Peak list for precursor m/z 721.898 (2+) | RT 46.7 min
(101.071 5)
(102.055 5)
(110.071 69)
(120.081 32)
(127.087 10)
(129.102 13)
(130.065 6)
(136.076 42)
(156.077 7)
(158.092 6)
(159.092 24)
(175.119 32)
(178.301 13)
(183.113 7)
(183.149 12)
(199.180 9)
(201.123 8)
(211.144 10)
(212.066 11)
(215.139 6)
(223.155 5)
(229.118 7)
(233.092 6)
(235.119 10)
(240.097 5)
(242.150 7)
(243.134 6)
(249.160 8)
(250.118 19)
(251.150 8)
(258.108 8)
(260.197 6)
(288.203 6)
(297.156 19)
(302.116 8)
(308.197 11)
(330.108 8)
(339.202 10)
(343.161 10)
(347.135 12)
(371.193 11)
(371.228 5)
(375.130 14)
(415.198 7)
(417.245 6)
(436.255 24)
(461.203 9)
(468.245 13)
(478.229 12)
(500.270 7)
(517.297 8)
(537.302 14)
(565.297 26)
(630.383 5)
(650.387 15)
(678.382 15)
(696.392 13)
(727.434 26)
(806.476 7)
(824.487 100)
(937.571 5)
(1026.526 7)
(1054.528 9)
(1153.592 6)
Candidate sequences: none found
Measured neutral mass: 1441.781 Da

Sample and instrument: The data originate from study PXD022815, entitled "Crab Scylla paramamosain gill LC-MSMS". The sample was prepared from Scylla paramamosain. Peptides were produced with trypsin as the protease. Run on Orbitrap Fusion Lumos, fragmented with HCD.